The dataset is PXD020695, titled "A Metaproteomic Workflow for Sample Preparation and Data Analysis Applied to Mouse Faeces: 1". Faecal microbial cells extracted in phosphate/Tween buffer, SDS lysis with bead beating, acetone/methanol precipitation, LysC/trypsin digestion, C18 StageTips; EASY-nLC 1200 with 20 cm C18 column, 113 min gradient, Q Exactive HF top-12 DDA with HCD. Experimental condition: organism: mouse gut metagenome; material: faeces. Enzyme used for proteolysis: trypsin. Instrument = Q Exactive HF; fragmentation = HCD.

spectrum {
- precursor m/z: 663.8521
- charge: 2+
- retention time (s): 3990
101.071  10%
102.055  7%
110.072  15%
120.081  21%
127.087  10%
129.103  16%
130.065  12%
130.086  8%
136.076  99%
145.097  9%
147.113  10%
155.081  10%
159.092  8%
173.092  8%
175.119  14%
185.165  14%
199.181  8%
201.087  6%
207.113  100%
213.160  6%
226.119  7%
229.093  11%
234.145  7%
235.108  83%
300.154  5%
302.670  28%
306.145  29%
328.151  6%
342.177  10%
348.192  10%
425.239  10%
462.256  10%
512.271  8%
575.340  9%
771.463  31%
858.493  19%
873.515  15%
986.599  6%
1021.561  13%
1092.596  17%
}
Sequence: AYAYSPVIDLSK, probability 99%
Modifications: none; Explained intensity: 66%; Bonds covered: 8 of 11; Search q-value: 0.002; Order not shown by the fragments: A1-Y2, P6-V7, D9-L10
Fragment ions: 207.11 a2; 136.08 imm. Y; 235.11 b2; 771.46 y7; 306.15 b3; 858.49 y8; 1092.60 y10; 129.10 y1-H2O; 185.17 internal VI-CO; 1021.56 y9; 425.24 internal PVID; 147.11 y1; 462.26 y4; 575.34 y5; 130.09 y1-NH3; 234.15 y2; 213.16 internal VI